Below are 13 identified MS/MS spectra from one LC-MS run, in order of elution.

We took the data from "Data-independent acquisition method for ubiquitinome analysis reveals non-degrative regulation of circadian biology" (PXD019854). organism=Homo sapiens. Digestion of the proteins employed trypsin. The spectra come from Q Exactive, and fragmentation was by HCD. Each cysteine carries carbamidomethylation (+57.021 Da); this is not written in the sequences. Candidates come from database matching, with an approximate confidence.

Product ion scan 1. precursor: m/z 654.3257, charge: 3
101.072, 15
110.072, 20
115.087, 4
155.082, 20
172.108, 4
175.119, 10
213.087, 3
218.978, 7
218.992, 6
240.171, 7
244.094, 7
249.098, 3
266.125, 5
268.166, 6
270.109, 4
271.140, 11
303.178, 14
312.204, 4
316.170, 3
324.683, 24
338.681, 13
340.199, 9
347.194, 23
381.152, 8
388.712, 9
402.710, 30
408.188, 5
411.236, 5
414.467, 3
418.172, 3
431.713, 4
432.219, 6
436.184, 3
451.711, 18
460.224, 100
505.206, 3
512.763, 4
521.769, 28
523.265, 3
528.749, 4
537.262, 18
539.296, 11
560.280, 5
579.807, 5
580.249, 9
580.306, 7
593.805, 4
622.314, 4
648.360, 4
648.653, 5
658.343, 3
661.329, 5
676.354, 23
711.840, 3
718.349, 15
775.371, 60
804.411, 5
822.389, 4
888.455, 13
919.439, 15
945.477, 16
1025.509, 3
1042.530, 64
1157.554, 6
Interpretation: PK(+114.04)AQHQDPGLGGTQEGAR 0.99
Protein: DnaJ homolog subfamily B member 2 (DNAJB2, P25686) | Species: Homo sapiens
Peak assignments:
- 101.072: Imm-Q
- 110.072: Imm-H
- 155.082: internal PG
- 175.119: y1
- 213.087: internal DP
- 244.094: internal QD
- 266.125: internal QH
- 268.166: internal PGL
- 270.109: internal DPG
- 303.178: y3
- 312.204: a2
- 338.681: b5²⁺
- 340.199: b2
- 381.152: internal HQD
- 402.710: b6²⁺
- 411.236: b3
- 432.219: y4
- 451.711: b7-NH3²⁺
- 460.224: b7²⁺
- 512.763: y11-H2O²⁺
- 521.769: y11²⁺
- 528.749: b9-NH3²⁺
- 537.262: b9²⁺
- 539.296: b4
- 560.280: y5
- 593.805: b10²⁺
- 622.314: b11²⁺
- 648.360: a5
- 648.653: p-NH3³⁺
- 658.343: b5-H2O
- 661.329: y6
- 676.354: b5
- 711.840: y14²⁺
- 718.349: y7
- 775.371: y8
- 804.411: b6
- 888.455: y9
- 919.439: b7
- 945.477: y10
- 1025.509: y11-NH3
- 1042.530: y11
- 1157.554: y12

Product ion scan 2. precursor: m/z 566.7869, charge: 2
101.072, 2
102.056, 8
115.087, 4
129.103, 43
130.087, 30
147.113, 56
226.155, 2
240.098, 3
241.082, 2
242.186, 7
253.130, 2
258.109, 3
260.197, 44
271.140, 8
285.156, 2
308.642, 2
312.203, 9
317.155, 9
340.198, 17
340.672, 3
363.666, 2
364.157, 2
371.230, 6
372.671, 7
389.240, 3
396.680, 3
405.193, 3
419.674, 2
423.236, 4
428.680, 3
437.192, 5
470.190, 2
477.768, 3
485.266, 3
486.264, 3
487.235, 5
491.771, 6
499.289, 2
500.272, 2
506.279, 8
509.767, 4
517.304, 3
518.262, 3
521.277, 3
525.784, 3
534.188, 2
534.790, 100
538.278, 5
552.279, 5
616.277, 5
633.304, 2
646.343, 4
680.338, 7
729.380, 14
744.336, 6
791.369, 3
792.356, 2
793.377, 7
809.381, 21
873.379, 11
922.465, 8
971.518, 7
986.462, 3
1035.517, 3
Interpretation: PK(+114.04)M(+15.99)EQELK 0.99
Protein: DCN1-like protein 1 (DCUN1D1, Q96GG9) | Species: Homo sapiens
Peak assignments:
- 101.072: Imm-Q
- 102.056: Imm-E
- 129.103: y1-H2O
- 130.087: y1-NH3
- 147.113: y1
- 240.098: internal EQ-H2O
- 242.186: y2-H2O
- 258.109: internal EQ
- 260.197: y2
- 308.642: b4²⁺
- 312.203: a2
- 340.198: b2
- 363.666: b5-H2O²⁺
- 364.157: b5-NH3²⁺
- 371.230: y3-H2O
- 372.671: b5²⁺
- 389.240: y3
- 423.236: b3-CH4SO
- 428.680: b6-NH3²⁺
- 437.192: b6²⁺
- 486.264: y7-CH4SO²⁺
- 487.235: b3
- 499.289: y4-H2O
- 500.272: y4-NH3
- 517.304: y4
- 518.262: y7²⁺
- 534.188: internal M(+15.99)EQE
- 534.790: p-CH4SO²⁺
- 552.279: b4-CH4SO
- 616.277: b4
- 646.343: y5
- 680.338: b5-CH4SO
- 729.380: y6-CH4SO
- 744.336: b5
- 793.377: y6
- 809.381: b6-CH4SO
- 873.379: b6
- 922.465: b7-CH4SO
- 971.518: y7-CH4SO
- 986.462: b7
- 1035.517: y7

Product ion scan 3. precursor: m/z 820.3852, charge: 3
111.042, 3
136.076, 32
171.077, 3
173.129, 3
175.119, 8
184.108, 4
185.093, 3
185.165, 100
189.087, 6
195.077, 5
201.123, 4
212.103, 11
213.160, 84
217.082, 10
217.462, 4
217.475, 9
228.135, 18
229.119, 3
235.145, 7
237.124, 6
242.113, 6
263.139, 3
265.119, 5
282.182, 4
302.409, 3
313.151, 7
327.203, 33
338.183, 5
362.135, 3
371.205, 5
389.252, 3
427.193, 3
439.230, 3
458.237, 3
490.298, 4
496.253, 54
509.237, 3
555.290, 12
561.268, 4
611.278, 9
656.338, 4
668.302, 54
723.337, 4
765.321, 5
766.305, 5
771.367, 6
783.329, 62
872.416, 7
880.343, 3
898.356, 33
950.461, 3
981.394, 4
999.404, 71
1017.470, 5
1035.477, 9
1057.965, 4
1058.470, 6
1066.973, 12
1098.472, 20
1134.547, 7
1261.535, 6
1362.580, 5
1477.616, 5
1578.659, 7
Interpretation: VLNPSGAK(+114.04)TDTYVTDN(+0.98)GDGTYR 0.90
Protein: Filamin-C (FLNC, Q14315) | Species: Homo sapiens
Peak assignments:
- 136.076: Imm-Y
- 173.129: internal VT-CO
- 175.119: y1
- 184.108: internal NP-CO
- 185.093: internal PS
- 185.165: a2
- 189.087: internal TD-CO
- 201.123: internal VT
- 212.103: internal NP
- 213.160: b2
- 217.082: internal TD
- 228.135: internal LN
- 235.145: internal YV-CO
- 237.124: internal TY-CO
- 242.113: internal PSG
- 263.139: internal YV
- 265.119: internal TY
- 313.151: internal PSGA
- 327.203: b3
- 338.183: y2
- 371.205: internal GAK(+114.04)
- 439.230: y3
- 458.237: internal SGAK(+114.04)
- 496.253: y4
- 555.290: internal PSGAK(+114.04)
- 611.278: y5
- 656.338: internal PSGAK(+114.04)T
- 668.302: y6
- 765.321: y7-H2O
- 766.305: y7-NH3
- 783.329: y7
- 880.343: y8-H2O
- 898.356: y8
- 981.394: y9-H2O
- 999.404: y9
- 1057.965: y19-H2O²⁺
- 1058.470: y19-NH3²⁺
- 1066.973: y19²⁺
- 1098.472: y10
- 1261.535: y11
- 1362.580: y12
- 1477.616: y13
- 1578.659: y14

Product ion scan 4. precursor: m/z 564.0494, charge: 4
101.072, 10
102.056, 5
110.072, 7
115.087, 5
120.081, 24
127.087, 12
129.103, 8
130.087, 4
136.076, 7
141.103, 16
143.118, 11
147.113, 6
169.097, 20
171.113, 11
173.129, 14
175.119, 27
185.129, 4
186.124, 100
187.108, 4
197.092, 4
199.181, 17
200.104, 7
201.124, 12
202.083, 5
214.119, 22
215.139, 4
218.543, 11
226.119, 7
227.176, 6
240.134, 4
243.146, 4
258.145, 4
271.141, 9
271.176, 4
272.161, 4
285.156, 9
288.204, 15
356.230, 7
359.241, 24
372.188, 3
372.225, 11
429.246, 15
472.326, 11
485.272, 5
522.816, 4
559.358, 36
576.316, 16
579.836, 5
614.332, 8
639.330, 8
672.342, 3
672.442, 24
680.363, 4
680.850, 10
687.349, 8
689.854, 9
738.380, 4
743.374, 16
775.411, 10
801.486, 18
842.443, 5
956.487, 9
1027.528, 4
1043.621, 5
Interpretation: LK(+114.04)EGLIHEQDTVAQFGPQK picked at isotope +1 0.99
Protein: Gamma-tubulin complex component 5 (TUBGCP5, Q96RT8) | Species: Homo sapiens
Peak assignments:
- 101.072: Imm-Q
- 102.056: Imm-E
- 110.072: Imm-H
- 120.081: Imm-F
- 129.103: y1-H2O
- 130.087: y1-NH3
- 147.113: y1
- 258.145: y2-NH3
- 356.230: b2
- 372.225: y3
- 429.246: y4
- 485.272: b3
- 576.316: y5
- 639.330: b10²⁺
- 680.850: b11-H2O²⁺
- 687.349: y6-NH3
- 689.854: b11²⁺
- 775.411: y7

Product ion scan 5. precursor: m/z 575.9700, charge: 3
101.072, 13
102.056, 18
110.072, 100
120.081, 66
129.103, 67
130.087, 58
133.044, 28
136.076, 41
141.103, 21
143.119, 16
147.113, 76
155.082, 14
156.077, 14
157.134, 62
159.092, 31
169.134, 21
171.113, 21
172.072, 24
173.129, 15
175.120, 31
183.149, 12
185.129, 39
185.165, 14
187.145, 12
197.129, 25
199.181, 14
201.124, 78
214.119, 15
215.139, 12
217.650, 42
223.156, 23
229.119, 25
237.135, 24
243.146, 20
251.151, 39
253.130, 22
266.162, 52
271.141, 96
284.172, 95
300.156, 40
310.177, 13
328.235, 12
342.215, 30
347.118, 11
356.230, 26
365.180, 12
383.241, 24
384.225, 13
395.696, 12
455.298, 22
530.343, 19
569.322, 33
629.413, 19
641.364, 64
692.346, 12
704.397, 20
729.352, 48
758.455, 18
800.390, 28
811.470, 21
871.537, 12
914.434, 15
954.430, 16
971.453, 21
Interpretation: VK(+114.04)IADLGNACWVHK picked at isotope +1 0.99
Peak assignments:
- 110.072: Imm-H
- 129.103: y1-H2O
- 130.087: y1-NH3
- 133.044: Imm-C(cam)
- 147.113: y1
- 159.092: Imm-W
- 266.162: y2-H2O
- 284.172: y2
- 300.156: internal IAD
- 342.215: b2
- 365.180: y5²⁺
- 383.241: y3
- 455.298: b3
- 569.322: y4
- 641.364: b5
- 692.346: y12²⁺
- 729.352: y5
- 800.390: y6
- 811.470: b7
- 914.434: y7
- 954.430: y8-NH3
- 971.453: y8

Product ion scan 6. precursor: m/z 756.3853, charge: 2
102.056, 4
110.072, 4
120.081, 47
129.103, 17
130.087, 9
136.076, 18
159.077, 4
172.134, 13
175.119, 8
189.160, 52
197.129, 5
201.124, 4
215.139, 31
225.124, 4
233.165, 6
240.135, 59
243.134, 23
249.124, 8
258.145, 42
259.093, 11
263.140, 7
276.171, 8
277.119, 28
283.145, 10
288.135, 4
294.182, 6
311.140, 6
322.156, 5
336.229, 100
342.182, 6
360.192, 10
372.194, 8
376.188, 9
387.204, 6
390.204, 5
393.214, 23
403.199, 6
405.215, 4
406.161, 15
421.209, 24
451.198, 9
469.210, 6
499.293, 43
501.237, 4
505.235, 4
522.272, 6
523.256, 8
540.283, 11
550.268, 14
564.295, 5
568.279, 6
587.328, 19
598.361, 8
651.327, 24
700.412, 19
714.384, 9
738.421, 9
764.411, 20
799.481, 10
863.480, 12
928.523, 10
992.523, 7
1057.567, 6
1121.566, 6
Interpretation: ELFEEVISK(+114.04)M(+15.99)R picked at isotope +1 0.99
Protein: Ubiquitin conjugation factor E4 B (UBE4B, O95155) | Species: Homo sapiens
Peak assignments:
- 102.056: a1
- 120.081: Imm-F
- 175.119: y1
- 215.139: a2
- 225.124: b2-H2O
- 243.134: b2
- 322.156: y2
- 372.194: b3-H2O
- 390.204: b3
- 406.161: internal FEE
- 501.237: b4-H2O
- 505.235: internal FEEV
- 564.295: y3
- 587.328: y4-CH4SO
- 651.327: y4
- 700.412: y5-CH4SO
- 764.411: y5
- 799.481: y6-CH4SO
- 863.480: y6
- 928.523: y7-CH4SO
- 992.523: y7
- 1057.567: y8-CH4SO
- 1121.566: y8

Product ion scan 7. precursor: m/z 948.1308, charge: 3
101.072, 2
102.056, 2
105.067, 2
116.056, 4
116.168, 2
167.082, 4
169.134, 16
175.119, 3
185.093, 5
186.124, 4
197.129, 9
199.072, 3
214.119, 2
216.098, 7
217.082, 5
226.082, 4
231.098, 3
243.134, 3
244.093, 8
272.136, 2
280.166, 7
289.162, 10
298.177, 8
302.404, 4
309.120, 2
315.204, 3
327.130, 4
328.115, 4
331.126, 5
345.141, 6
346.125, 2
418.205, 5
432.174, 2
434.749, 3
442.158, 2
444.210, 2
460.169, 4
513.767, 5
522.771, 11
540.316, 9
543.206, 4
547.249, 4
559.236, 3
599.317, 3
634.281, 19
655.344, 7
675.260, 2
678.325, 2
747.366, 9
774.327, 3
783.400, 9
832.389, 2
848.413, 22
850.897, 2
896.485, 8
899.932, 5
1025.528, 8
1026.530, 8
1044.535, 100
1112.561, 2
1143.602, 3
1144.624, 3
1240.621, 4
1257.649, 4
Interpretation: PSLK(+114.04)DGALESQDTENVPVTLSEENR 0.99
Protein: ATP-binding cassette sub-family C member 4 (ABCC4, O15439) | Species: Homo sapiens
Peak assignments:
- 101.072: Imm-Q
- 102.056: Imm-E
- 167.082: b2-H2O
- 169.134: internal VP-CO
- 175.119: y1
- 185.093: b2
- 186.124: internal NV-CO
- 197.129: internal VP
- 199.072: internal ES-H2O
- 214.119: internal NV
- 216.098: internal SQ
- 217.082: internal ES
- 231.098: internal TE
- 243.134: internal LE
- 244.093: internal QD
- 272.136: y2-NH3
- 280.166: b3-H2O
- 289.162: y2
- 298.177: b3
- 327.130: internal ESQ-H2O
- 328.115: internal DTE-H2O
- 331.126: internal SQD
- 345.141: internal ESQ
- 346.125: internal DTE
- 418.205: y3
- 432.174: internal SQDT
- 444.210: internal TENV
- 460.169: internal ESQD
- 513.767: y9-H2O²⁺
- 522.771: y9²⁺
- 540.316: b4
- 547.249: y4
- 634.281: y5
- 655.344: b5
- 678.325: b12²⁺
- 747.366: y6
- 783.400: b7
- 848.413: y7
- 896.485: b8
- 899.932: b16²⁺
- 1025.528: b9
- 1026.530: y9-H2O
- 1044.535: y9
- 1112.561: b10
- 1143.602: y10
- 1240.621: b11
- 1257.649: y11

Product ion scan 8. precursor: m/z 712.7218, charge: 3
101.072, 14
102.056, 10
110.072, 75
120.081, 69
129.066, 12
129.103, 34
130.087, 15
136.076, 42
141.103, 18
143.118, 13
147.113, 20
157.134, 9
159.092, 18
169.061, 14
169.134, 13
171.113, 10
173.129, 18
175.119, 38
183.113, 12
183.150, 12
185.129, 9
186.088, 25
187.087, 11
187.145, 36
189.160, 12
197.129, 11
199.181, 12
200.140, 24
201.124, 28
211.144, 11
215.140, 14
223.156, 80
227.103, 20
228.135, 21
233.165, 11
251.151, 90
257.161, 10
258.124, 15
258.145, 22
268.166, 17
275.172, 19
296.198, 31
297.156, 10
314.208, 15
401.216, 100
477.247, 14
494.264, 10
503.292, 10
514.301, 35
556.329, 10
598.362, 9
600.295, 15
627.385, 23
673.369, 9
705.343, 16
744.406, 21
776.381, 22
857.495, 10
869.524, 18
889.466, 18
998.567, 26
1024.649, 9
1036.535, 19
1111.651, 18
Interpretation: HLPEPVAIK(+114.04)FLASDLDQK picked at isotope +1 0.99
Protein: Small subunit processome component 20 homolog (UTP20, O75691) | Species: Homo sapiens
Peak assignments:
- 101.072: Imm-Q
- 102.056: Imm-E
- 110.072: Imm-H
- 120.081: Imm-F
- 129.103: y1-H2O
- 130.087: y1-NH3
- 147.113: y1
- 223.156: a2
- 251.151: b2
- 257.161: y2-H2O
- 258.145: y2-NH3
- 268.166: internal PVA
- 275.172: y2
- 477.247: b4
- 494.264: internal PEPVA
- 600.295: y5-H2O
- 673.369: b6
- 705.343: y6
- 744.406: b7
- 776.381: y7
- 857.495: b8
- 889.466: y8
- 1036.535: y9

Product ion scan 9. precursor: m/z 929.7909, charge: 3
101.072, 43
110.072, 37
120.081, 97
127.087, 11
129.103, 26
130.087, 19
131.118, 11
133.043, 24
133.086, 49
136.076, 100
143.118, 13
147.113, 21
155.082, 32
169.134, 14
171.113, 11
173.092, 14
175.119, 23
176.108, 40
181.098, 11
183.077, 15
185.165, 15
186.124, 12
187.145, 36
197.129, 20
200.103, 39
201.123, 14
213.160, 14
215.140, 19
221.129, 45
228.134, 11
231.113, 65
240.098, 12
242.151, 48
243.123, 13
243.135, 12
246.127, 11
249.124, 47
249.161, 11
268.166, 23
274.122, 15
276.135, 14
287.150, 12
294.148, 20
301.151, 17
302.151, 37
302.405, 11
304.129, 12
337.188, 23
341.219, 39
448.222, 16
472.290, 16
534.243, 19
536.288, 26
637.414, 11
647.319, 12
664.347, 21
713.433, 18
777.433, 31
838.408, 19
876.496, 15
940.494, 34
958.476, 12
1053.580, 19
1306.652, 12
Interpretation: FTAQFSSLGTYCLEQLYLQK(+114.04)M(+15.99)K picked at isotope +1 0.90
Protein: Unhealthy ribosome biogenesis protein 2 homolog (URB2, Q14146) | Species: Homo sapiens
Peak assignments:
- 101.072: Imm-Q
- 120.081: Imm-F
- 129.103: y1-H2O
- 130.087: y1-NH3
- 133.043: Imm-C(cam)
- 136.076: Imm-Y
- 147.113: y1
- 221.129: a2
- 231.113: b2-H2O
- 249.124: b2
- 294.148: y2
- 301.151: internal TAQ
- 302.151: b3-H2O
- 448.222: b4
- 472.290: y3-CH4SO
- 536.288: y3
- 647.319: y4-NH3
- 664.347: y4
- 713.433: y5-CH4SO
- 777.433: y5
- 876.496: y6-CH4SO
- 940.494: y6
- 1053.580: y7

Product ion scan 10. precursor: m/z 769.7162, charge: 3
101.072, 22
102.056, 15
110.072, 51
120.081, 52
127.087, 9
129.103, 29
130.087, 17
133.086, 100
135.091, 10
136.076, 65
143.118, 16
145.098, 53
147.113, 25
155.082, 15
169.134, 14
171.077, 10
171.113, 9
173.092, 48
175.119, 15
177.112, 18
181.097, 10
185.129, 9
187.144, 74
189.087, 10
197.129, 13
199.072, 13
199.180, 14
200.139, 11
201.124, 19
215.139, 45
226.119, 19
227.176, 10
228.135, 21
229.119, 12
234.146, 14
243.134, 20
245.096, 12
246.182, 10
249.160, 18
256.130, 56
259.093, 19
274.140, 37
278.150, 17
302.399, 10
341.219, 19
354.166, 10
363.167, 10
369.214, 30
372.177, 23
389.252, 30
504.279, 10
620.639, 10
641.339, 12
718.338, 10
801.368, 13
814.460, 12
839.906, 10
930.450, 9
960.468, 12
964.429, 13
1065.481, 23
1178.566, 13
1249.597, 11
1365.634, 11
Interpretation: TATIIEELADALTYCHDK(+114.04)K picked at isotope +1 0.99
Protein: Aurora kinase C (AURKC, Q9UQB9) | Species: Homo sapiens
Peak assignments:
- 102.056: Imm-E
- 110.072: Imm-H
- 129.103: y1-H2O
- 130.087: y1-NH3
- 136.076: Imm-Y
- 145.098: a2
- 147.113: y1
- 155.082: b2-H2O
- 173.092: b2
- 256.130: b3-H2O
- 274.140: b3
- 354.166: internal IEE-H2O
- 369.214: b4-H2O
- 372.177: internal IEE
- 389.252: y2
- 504.279: y3
- 641.339: y4
- 718.338: y11²⁺
- 801.368: y5
- 960.468: y15²⁺
- 964.429: y6
- 1065.481: y7
- 1178.566: y8
- 1249.597: y9

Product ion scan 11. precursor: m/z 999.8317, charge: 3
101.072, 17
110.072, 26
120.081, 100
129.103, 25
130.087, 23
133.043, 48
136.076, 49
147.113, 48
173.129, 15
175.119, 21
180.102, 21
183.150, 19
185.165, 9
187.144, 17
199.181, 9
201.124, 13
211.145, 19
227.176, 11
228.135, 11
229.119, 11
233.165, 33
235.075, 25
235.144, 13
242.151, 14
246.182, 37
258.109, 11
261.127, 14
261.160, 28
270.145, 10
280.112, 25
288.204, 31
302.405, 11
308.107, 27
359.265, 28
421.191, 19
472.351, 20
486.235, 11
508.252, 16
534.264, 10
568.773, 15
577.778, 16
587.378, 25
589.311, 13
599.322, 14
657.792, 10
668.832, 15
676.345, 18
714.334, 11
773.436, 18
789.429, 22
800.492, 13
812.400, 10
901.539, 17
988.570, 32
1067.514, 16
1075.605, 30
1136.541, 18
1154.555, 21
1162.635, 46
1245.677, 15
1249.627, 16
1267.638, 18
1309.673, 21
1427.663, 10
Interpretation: IQEHPAIYDSICFIM(+15.99)SSSTNVDLLVK picked at isotope +1 0.99
Protein: Protein SAAL1 (SAAL1, Q96ER3) | Species: Homo sapiens
Peak assignments:
- 101.072: Imm-Q
- 110.072: Imm-H
- 120.081: Imm-F
- 129.103: y1-H2O
- 130.087: y1-NH3
- 133.043: Imm-C(cam)
- 136.076: Imm-Y
- 147.113: y1
- 173.129: internal SI-CO
- 199.181: internal LL-CO
- 201.124: internal SI
- 227.176: internal LL
- 229.119: internal DL
- 233.165: internal FI-CO
- 235.075: internal M(+15.99)S
- 242.151: b2
- 246.182: y2
- 258.109: internal QE
- 261.127: internal IM(+15.99)
- 261.160: internal FI
- 280.112: internal CF-CO
- 308.107: internal CF
- 359.265: y3
- 421.191: internal ICF
- 472.351: y4
- 508.252: b4
- 534.264: b9²⁺
- 568.773: b10-H2O²⁺
- 577.778: b10²⁺
- 587.378: y5
- 676.345: b6
- 714.334: b12²⁺
- 789.429: b7
- 800.492: y7
- 901.539: y8
- 988.570: y9
- 1067.514: b9
- 1075.605: y10
- 1136.541: b10-H2O
- 1154.555: b10
- 1162.635: y11
- 1245.677: y12-CH4SO
- 1249.627: b11-H2O
- 1267.638: b11
- 1309.673: y12
- 1427.663: b12

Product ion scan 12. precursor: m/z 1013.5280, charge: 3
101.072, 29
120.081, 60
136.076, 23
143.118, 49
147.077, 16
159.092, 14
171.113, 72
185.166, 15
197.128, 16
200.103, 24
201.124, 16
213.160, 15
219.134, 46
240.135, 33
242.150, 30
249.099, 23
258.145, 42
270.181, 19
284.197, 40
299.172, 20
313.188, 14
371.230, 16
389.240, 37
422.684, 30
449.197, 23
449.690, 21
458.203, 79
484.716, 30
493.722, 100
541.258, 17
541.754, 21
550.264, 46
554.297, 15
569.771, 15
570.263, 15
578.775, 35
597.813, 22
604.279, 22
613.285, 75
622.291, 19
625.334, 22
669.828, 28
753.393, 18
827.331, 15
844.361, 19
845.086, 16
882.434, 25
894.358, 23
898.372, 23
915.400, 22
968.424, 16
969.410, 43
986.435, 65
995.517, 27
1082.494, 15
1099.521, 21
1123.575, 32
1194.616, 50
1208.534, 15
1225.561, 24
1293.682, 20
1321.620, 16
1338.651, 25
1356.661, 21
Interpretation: QHTDSFQAALGSLPVDK(+114.04)AQELQAVLGLS picked at isotope +1 0.90
Protein: Importin-4 (IPO4, Q8TEX9) | Species: Homo sapiens
Peak assignments:
- 101.072: a1
- 120.081: Imm-F
- 143.118: internal LG-CO
- 171.113: internal LG
- 185.166: internal VL-CO
- 197.128: internal PV
- 200.103: internal QA
- 201.124: y2-H2O
- 213.160: internal VL
- 219.134: y2
- 242.150: internal LQ
- 249.099: b2-NH3
- 258.145: y3-H2O
- 270.181: internal VLG
- 284.197: internal AVL
- 299.172: internal QAV
- 313.188: internal LQA
- 371.230: y4-H2O
- 389.240: y4
- 422.684: b7²⁺
- 449.197: b8-H2O²⁺
- 449.690: b8-NH3²⁺
- 458.203: b8²⁺
- 484.716: b9-H2O²⁺
- 493.722: b9²⁺
- 541.258: b10-H2O²⁺
- 541.754: b10-NH3²⁺
- 550.264: b10²⁺
- 554.297: internal PVDK(+114.04)
- 569.771: b11-H2O²⁺
- 570.263: b11-NH3²⁺
- 578.775: b11²⁺
- 613.285: b12-H2O²⁺
- 622.291: b12²⁺
- 625.334: internal PVDK(+114.04)A
- 669.828: b13-H2O²⁺
- 753.393: internal PVDK(+114.04)AQ
- 827.331: b7-NH3
- 844.361: b7
- 898.372: b8-NH3
- 915.400: b8
- 968.424: b9-H2O
- 969.410: b9-NH3
- 986.435: b9
- 1082.494: b10-NH3
- 1099.521: b10
- 1225.561: b12-H2O
- 1338.651: b13-H2O
- 1356.661: b13

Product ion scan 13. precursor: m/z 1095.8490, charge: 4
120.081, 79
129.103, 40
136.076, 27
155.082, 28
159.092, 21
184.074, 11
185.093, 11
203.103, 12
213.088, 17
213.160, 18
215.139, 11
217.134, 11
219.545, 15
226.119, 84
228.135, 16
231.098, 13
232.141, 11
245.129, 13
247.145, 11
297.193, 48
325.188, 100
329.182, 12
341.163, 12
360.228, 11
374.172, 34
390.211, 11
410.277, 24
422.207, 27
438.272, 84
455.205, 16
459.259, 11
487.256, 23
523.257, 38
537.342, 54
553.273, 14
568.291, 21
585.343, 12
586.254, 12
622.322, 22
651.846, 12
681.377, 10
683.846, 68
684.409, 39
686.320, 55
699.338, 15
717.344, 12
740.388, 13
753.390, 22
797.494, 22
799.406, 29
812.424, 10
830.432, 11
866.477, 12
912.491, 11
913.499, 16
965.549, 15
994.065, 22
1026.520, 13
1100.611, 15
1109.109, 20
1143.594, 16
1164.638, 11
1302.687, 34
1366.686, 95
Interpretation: ETPFELIEALLKYIETLNVPGAVLVFLPGWNLIYTM(+15.99)QK picked at isotope +1 0.90
Protein: ATP-dependent RNA helicase A (DHX9, Q08211) | Species: Homo sapiens
Peak assignments:
- 120.081: Imm-F
- 129.103: y1-H2O
- 136.076: Imm-Y
- 159.092: Imm-W
- 203.103: a2
- 213.088: b2-H2O
- 226.119: internal PGA
- 228.135: internal GAV
- 231.098: b2
- 325.188: internal VPGA
- 329.182: internal TLN
- 341.163: internal PGW
- 360.228: internal LVF
- 374.172: internal PFE
- 422.207: y3
- 438.272: internal PGAVL
- 455.205: internal PGWN
- 459.259: y4-CH4SO
- 487.256: internal PFEL
- 523.257: y4
- 537.342: internal PGAVLV
- 568.291: internal PGWNL
- 586.254: b5-H2O
- 622.322: y5-CH4SO
- 651.846: y11-CH4SO²⁺
- 681.377: internal PGWNLI
- 683.846: y11²⁺
- 686.320: y5
- 699.338: b6-H2O
- 717.344: b6
- 740.388: y12²⁺
- 799.406: y6
- 812.424: b7-H2O
- 830.432: b7
- 912.491: y7
- 913.499: y7 M+1
- 1109.109: b19²⁺
- 1143.594: b10
- 1302.687: y11-CH4SO
- 1366.686: y11